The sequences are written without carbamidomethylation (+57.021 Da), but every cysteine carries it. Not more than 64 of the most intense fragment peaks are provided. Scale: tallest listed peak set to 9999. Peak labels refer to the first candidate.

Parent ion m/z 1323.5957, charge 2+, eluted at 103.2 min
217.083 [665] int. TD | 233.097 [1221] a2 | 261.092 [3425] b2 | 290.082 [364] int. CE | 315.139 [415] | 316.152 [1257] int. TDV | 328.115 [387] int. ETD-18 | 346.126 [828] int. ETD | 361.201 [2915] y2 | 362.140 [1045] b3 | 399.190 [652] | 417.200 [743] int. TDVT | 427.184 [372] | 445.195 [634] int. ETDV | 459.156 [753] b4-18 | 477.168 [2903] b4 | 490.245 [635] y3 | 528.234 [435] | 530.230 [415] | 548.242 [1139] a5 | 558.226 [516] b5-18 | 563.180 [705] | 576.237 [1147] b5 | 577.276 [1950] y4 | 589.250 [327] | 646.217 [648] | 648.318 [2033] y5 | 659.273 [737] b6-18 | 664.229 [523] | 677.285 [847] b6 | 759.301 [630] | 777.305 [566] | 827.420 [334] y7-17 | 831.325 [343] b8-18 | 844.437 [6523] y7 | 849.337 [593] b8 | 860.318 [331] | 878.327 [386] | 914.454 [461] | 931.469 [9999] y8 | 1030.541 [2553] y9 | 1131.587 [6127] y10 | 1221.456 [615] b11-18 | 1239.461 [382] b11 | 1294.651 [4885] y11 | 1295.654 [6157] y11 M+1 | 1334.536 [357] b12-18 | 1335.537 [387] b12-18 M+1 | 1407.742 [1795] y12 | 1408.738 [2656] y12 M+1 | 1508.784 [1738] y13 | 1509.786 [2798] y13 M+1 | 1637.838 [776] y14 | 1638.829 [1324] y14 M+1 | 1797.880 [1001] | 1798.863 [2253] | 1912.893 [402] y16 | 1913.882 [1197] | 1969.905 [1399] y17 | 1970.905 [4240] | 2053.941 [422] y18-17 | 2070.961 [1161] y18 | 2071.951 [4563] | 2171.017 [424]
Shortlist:
1) METDVTGDCETLYTVSPVASEWR | firm
Chemical formula: C112H172N28O42S2 | Theoretical neutral mass: 2645.1625 Da | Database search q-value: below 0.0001

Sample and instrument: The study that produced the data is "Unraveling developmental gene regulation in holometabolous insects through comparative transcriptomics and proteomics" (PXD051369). The biological source of the sample is Bombyx mori. Conditions of this sample: material: whole animal; time: egg, freshly laid (white); stage: egg. The proteins underwent trypsin digestion. Instrument and fragmentation method: Orbitrap Exploris 480, HCD.